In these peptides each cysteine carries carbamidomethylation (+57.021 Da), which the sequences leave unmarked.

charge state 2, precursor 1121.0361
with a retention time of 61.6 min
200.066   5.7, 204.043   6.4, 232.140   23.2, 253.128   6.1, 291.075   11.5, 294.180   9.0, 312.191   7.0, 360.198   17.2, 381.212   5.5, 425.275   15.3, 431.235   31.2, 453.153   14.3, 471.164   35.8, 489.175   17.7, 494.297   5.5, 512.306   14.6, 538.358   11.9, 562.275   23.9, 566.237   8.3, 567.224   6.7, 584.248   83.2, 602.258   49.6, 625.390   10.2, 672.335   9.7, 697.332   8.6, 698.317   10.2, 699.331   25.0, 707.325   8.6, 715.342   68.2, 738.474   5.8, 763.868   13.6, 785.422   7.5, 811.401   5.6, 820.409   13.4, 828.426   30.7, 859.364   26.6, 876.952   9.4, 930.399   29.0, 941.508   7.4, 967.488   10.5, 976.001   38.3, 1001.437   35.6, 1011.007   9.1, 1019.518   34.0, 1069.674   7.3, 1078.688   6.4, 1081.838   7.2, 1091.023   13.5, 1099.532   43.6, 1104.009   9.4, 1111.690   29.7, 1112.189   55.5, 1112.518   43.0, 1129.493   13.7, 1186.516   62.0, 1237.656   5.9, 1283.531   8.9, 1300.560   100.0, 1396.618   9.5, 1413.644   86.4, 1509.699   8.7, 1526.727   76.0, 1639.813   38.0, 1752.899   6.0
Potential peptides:
1) (carb)-CSPTLLLLNGQAACHMAQGR, 0.99
Modified residues: carbamylation on the N-terminus | Formula: C91H153N31O29S3 | Calculated mass: 2240.0613 Da | Precursor mass error: -1.6 ppm | Matched intensity: 80% | Protein's organism: Homo sapiens | Neutral mass: 2240.058 Da | Stretches of unproven order: P3-T4, G19-R20
Annotated peaks: {"204.043": "b1+", "232.140": "y2+", "291.075": "b2+", "294.180": "internal PTL-H2O", "312.191": "internal PTL", "360.198": "y3+", "425.275": "internal PTLL", "431.235": "y4+", "471.164": "b4-H2O+", "489.175": "b4+", "538.358": "internal PTLLL", "562.275": "y5+", "584.248": "b5-H2O+", "602.258": "b5+", "697.332": "b6-H2O+", "699.331": "y6+", "707.325": "y13++", "715.342": "b6+", "763.868": "y14++", "820.409": "y15++", "828.426": "b7+", "859.364": "y7+", "876.952": "y16++", "930.399": "y8+", "941.508": "b8+", "967.488": "y18-NH3++", "976.001": "y18++", "1001.437": "y9+", "1011.007": "y19-NH3++", "1019.518": "y19++", "1112.518": "parent-NH3++", "1129.493": "y10+", "1186.516": "y11+", "1283.531": "y12-NH3+", "1300.560": "y12+", "1396.618": "y13-NH3+", "1413.644": "y13+", "1509.699": "y14-NH3+", "1526.727": "y14+", "1639.813": "y15+", "1752.899": "y16+"}

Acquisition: The sample comes from Homo sapiens. Conditions of this sample: strain: BT-474; material: cultured breast cancer cells; extract: full proteome, hydrophilic strong anion exchange fractionation; fraction: 1. The proteins were cleaved with trypsin. Precursors were fragmented using HCD.